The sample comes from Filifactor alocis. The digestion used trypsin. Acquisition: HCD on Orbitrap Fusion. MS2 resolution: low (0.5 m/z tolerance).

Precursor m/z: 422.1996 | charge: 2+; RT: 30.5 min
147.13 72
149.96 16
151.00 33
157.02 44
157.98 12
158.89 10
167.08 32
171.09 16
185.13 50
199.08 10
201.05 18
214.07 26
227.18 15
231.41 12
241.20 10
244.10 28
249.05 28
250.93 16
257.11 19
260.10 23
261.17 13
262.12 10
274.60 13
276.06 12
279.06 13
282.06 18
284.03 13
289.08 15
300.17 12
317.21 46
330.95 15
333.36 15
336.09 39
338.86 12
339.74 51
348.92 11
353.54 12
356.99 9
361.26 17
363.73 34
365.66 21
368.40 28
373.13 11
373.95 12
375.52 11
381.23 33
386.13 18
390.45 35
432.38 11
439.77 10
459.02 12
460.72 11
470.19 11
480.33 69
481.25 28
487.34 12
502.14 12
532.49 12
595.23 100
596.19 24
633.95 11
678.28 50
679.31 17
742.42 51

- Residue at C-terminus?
  That is lysine (K).

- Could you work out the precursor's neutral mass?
  842.385 Da, found by subtracting 1.00728 from the m/z and multiplying the difference by 2.

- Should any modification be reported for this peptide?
  Yes, this peptide carries oxidation on M2.

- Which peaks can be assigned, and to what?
  y1 at 147.13, b2 at 249.05, y2 at 260.10, y3-NH3 at 300.17, y3 at 317.21, a3 at 336.09, y4 at 480.33, y4 isotope at 481.25, y5 at 595.23, y5 isotope at 596.19, y6 at 742.42

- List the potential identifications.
  TM(+15.99)DYGLK (0.99)

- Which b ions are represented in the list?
  b2.

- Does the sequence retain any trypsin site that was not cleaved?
  No missed cleavages.

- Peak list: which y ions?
  y1, y2, y3, y4, y5 and y6.